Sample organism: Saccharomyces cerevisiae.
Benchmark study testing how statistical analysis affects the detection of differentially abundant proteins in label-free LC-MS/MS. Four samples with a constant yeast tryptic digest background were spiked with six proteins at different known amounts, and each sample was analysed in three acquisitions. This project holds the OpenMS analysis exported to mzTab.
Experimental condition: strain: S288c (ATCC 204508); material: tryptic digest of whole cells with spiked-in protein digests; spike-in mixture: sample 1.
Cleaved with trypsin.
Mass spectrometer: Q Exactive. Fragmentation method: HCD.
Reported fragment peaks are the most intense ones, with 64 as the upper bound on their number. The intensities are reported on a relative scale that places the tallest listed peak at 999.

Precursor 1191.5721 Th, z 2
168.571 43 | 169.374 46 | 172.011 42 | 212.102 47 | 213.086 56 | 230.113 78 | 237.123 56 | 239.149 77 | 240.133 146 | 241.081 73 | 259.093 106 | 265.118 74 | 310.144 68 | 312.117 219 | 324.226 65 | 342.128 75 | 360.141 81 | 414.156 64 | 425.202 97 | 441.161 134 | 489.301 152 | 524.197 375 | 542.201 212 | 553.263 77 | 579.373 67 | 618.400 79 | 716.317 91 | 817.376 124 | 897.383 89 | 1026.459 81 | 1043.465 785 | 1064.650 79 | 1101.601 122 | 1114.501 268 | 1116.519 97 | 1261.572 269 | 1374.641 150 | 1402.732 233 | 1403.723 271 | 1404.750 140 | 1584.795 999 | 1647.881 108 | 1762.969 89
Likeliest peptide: (pyro)-QAEETQKPIIFAPETYQYDK (almost certain, 99%)
Precursor error: -5.5 ppm; Matched intensity: 67%; Cleavages seen: 12 of 19; Protein match: Pyridoxamine 5'-phosphate oxidase (PDX3, P38075); Residues: 4-23; Taxon: Saccharomyces cerevisiae; Observed mass: 2381.130 Da
Matched peaks:
212.102  internal TQ-H2O
230.113  internal TQ
237.123  internal TY-CO
241.081  internal EE-H2O
259.093  internal EE
265.118  internal TY
312.117  b3
324.226  internal PII
342.128  internal EET-H2O
360.141  internal EET
425.202  y3
441.161  b4
524.197  b5-H2O
542.201  b5
553.263  y4
716.317  y5
817.376  y6
1043.465  y8
1114.501  y9
1261.572  y10
1374.641  y11
1584.795  y13